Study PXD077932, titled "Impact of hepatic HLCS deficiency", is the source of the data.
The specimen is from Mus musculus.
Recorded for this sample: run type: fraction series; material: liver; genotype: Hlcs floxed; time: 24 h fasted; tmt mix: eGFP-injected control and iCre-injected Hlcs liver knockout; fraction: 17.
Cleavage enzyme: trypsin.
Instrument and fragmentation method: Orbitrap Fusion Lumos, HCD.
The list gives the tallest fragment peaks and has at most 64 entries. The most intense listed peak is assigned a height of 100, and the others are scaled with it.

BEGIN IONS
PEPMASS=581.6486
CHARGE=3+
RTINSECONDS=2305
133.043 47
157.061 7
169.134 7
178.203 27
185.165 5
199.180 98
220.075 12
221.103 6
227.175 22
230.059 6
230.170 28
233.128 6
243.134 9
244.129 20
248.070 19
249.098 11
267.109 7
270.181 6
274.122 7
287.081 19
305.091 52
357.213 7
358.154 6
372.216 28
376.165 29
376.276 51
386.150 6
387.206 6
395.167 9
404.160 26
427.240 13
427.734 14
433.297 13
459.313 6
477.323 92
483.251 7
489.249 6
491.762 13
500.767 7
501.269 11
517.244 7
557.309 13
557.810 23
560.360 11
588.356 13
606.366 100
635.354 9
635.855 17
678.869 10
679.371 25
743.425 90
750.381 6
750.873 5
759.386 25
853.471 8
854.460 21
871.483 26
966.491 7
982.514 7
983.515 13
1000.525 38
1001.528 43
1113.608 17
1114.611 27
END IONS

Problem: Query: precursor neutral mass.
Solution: Computed: 1741.924 Da. Method: (m/z − 1.00728) × 3.

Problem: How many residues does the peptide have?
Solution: The peptide is 13 residues long.

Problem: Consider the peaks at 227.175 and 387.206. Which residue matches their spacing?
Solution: It works out to 160.031, which fits cysteine (C) with carbamidomethylation (residue mass 160.031).

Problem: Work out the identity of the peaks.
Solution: y1 = 376.276; y2 = 477.323; y3 = 606.366; y4^2 = 372.216; y5 = 871.483; y6^2 = 500.767; y7 = 1113.608; y7^2 = 557.309; y9^2 = 635.354; y10^2 = 678.869; b2 = 227.175; b3 = 387.206; y2-18 = 459.313; y3-18 = 588.356; y5-18 = 853.471; y5-18^2 = 427.240; y5-17^2 = 427.734; y6-18^2 = 491.762; a2 = 199.180; internal C(cam)S-28 = 220.075; internal C(cam)S-18 = 230.059; internal IE = 243.134; internal SGV = 244.129; internal C(cam)S = 248.070; internal HE-18 = 249.098; internal HE = 267.109; internal GVI = 270.181; internal LC(cam) = 274.122; internal C(cam)SG-18 = 287.081; internal C(cam)SG = 305.091; internal SGVI = 357.213; internal EQH = 395.167; internal C(cam)SGV = 404.160; C(cam) immonium = 133.043; whole tag = 230.170

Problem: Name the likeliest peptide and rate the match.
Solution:
1. LLC(cam)SGVIEQHETK(tmt) [0.99]

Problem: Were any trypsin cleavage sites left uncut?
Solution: Zero.

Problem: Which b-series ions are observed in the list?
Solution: b2 and b3.

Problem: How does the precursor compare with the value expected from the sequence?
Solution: The calculated m/z comes out at 581.6485, for an error of +0.2 ppm.

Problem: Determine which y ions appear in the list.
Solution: y1, y2, y3, y4, y5, y6, y7, y9 and y10.